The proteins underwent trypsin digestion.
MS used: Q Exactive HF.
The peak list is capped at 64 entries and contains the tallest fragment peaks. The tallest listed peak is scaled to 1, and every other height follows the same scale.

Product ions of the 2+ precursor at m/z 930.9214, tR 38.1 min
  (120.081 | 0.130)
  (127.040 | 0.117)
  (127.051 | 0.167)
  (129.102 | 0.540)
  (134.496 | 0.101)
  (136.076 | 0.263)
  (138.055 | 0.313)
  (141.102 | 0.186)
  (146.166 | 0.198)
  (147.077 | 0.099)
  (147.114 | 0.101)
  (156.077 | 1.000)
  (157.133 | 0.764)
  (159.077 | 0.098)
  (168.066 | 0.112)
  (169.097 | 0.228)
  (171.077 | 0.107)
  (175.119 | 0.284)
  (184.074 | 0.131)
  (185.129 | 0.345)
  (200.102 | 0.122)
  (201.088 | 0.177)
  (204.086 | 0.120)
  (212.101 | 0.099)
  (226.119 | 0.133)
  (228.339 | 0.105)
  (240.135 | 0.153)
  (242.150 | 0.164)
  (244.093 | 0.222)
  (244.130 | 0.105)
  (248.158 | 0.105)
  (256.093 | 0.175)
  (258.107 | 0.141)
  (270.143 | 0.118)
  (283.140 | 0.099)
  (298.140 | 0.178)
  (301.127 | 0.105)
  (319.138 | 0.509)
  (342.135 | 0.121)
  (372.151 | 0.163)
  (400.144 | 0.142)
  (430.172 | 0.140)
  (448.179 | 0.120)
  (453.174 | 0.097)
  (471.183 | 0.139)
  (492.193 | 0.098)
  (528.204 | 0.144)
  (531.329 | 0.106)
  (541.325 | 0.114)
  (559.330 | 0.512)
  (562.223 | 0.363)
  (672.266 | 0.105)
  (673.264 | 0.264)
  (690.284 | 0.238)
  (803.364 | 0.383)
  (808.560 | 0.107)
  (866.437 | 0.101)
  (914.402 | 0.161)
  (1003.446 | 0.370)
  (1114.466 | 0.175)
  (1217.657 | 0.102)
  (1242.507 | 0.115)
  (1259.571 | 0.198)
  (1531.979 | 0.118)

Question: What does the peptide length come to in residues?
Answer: 18 residues in total.

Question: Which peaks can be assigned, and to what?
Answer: 136.076 is Y immonium | 156.077 is y1 | 157.133 is a2 | 185.129 is b2 | 200.102 is internal AQ | 201.088 is internal AE | 242.150 is b3 | 244.093 is internal NE | 258.107 is internal EGA | 301.127 is y2-H2O | 319.138 is y2 | 372.151 is internal QNE | 430.172 is y3-H2O | 448.179 is y3 | 562.223 is y4 | 672.266 is y5-H2O | 673.264 is y5-NH3 | 690.284 is y5 | 803.364 is y6 | 914.402 is y7-H2O | 1003.446 is y8 | 1114.466 is y9-NH3 | 1259.571 is y11

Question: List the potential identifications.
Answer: AIGSGSEGAQAELQNEYH (confidence 0.99)

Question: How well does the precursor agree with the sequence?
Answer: Taking 930.9216 as the calculated m/z, the error equals -0.2 ppm.

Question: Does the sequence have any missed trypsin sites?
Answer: No missed sites.

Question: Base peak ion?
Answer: Peak at m/z 156.077, assigned y1: the last residue (H), charge 1+.

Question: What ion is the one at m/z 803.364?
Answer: The peak at m/z 803.364 is y6: the last 6 residues (LQNEYH), charge 1+.